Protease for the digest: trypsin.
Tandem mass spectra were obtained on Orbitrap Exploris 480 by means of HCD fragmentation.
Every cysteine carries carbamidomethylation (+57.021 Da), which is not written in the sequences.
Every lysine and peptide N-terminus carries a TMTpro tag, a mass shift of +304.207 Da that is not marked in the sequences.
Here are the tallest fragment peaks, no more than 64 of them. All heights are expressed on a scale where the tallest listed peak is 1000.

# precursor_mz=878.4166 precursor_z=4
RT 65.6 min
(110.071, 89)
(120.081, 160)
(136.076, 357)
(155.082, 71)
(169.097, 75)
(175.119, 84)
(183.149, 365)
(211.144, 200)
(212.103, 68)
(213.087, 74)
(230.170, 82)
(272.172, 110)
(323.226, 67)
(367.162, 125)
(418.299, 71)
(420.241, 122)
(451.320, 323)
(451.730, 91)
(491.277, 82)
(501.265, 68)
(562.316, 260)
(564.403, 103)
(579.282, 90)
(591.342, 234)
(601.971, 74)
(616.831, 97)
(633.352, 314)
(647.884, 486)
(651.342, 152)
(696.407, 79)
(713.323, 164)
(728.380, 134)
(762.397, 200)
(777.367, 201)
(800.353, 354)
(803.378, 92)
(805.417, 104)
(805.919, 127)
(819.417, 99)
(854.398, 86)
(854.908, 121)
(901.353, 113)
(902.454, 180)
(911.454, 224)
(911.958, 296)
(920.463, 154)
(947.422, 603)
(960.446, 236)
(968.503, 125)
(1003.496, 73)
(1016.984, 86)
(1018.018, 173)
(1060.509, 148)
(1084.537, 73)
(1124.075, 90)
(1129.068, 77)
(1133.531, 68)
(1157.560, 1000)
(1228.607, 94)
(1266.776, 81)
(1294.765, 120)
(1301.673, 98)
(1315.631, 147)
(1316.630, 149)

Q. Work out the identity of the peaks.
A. 175.119: y1, 713.323: y6, 800.353: y7, 947.422: y8, 1060.509: y9, 1157.560: y10, 579.282: y10 2+, 1228.607: y11, 1315.631: y12, 420.241: b1, 491.277: b2, 562.316: b3, 633.352: b4, 762.397: b5, 819.417: b6, 920.463: b7, 616.831: b10 2+, 777.367: b13 2+, 854.398: b15 2+, 960.446: b17 2+, 1016.984: b18 2+, 902.454: b7-H2O, 1301.673: b11-H3PO4, 651.342: b11-H3PO4 2+, 728.380: b13-H3PO4 2+, 805.417: b15-H3PO4 2+, 911.454: b17-H3PO4 2+, 1133.531: b20-NH3 2+, 155.082: internal-PG, 169.097: internal-AP, 183.149: internal-PI-CO, 211.144: internal-PI, 212.103: internal-GPG, 213.087: internal-PD, 367.162: internal-PGPD, 120.081: immonium F, 136.076: immonium Y, 805.919: b15-H3PO4 2+ 13C, 911.958: b17-H3PO4 2+ 13C, 1316.630: y12 13C

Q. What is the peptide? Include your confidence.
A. DAAAEGTVGRS[+79.9663]PGPGPDLYSAPIFSSNYSSR (secure, 98%)

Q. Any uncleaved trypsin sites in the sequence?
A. Missed sites: 1, after R10.

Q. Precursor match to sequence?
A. Theoretical m/z 878.4179; mass error -1.5 ppm.